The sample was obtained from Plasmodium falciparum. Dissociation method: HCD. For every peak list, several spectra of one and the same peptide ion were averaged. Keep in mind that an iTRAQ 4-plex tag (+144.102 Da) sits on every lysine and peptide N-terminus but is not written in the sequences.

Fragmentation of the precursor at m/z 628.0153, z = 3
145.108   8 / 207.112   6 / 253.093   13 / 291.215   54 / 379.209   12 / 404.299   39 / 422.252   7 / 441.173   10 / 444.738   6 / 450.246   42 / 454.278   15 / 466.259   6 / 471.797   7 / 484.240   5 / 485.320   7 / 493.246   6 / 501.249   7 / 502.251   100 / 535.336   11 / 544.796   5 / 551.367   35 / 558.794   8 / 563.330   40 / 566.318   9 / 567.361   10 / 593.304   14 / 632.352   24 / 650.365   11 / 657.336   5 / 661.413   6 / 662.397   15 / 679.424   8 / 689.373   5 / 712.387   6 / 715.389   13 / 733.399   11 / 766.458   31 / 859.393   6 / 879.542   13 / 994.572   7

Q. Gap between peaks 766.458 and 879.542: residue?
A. The residue matching the gap of 113.084 is leucine or isoleucine (L/I), residue mass 113.084.

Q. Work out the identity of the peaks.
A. 291.215 -> y1 +K, 404.299 -> y2 +L, 551.367 -> y3 +F, 679.424 -> y4 +Q, 766.458 -> y5 +S, 879.542 -> y6 +I, 994.572 -> y7 +D, 566.318 -> y8 2+ +H, 379.209 -> b2 +SF, 450.246 -> b3 +A, 563.330 -> b4 +I, 650.365 -> b5 +S, 444.738 -> b7 2+ +TH, 502.251 -> b8 2+ +D, 558.794 -> b9 2+ +I, 661.413 -> y4-H2O, 662.397 -> y4-NH3, 632.352 -> b5-H2O, 733.399 -> b6-H2O, 493.246 -> b8-H2O 2+, 593.304 -> b10-H2O 2+, 657.336 -> b11-H2O 2+, 422.252 -> a3, 535.336 -> a4, 253.093 -> int. HD, 441.173 -> int. STHD, 145.108 -> tag ion

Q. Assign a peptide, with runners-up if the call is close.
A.
1) SFAISTHDISQFLK: 99%

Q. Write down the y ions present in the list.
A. y1, y2, y3, y4, y5, y6, y7 and y8.

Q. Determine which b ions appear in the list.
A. b2, b3, b4, b5, b7, b8 and b9.

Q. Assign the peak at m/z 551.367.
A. The peak at m/z 551.367 comes from y3, that is, the last 3 residues (FLK), charge 1+.